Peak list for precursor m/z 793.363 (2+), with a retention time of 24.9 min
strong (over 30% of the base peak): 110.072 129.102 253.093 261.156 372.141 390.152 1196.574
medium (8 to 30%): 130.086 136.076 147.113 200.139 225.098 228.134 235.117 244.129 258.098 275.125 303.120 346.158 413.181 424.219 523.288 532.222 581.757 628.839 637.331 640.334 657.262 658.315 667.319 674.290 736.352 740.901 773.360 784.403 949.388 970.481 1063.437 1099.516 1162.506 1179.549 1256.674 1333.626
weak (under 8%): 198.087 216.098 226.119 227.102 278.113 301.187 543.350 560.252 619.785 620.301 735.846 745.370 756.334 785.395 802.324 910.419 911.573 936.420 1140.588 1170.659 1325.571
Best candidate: N(deam)HHPEWFNVYNK (99%)
Mods: deamidation on N1 | Theoretical neutral mass: 1584.7110 Da | Taxon: Homo sapiens | Precursor neutral mass: 1584.711 Da
Explained peaks: b3-18 372.141 | y9 1196.574 | b2 253.093 | b3 390.152 | imm(H) 110.072 | y1-18 129.102 | y2 261.156 | int. PEWFNV 773.360 | y3 424.219 | y10^2 667.319 | y1 147.113 | int. HH 275.125 | imm(Y) 136.076 | y10-18^2 658.315 | b8 1063.437 | b8^2 532.222 | b9 1162.506 | int. PEWFN 674.290 | y5 637.331 | y2-17 244.129 | y7 970.481 | b9^2 581.757 | y11^2 iso1 736.352 | y4 523.288 | y6 784.403 | y9-17 1179.549 | y10 1333.626 | y1-17 130.086 | int. PEW 413.181 | int. HP 235.117 | a2 225.098 | b7 949.388 | y8 1099.516 | b10 1325.571 | int. PE 227.102 | int. PEWF 560.252 | y11^2 735.846 | y5-17 620.301 | b6 802.324 | int. YN 278.113

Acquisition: The sample is from Homo sapiens. Recorded for this sample: run type: fraction series; strain: Hep3B; material: cells; health: hepatocellular carcinoma; method: Q Exactive, data-dependent LC-MS/MS; fraction: fraction 5. Acquired with HCD fragmentation.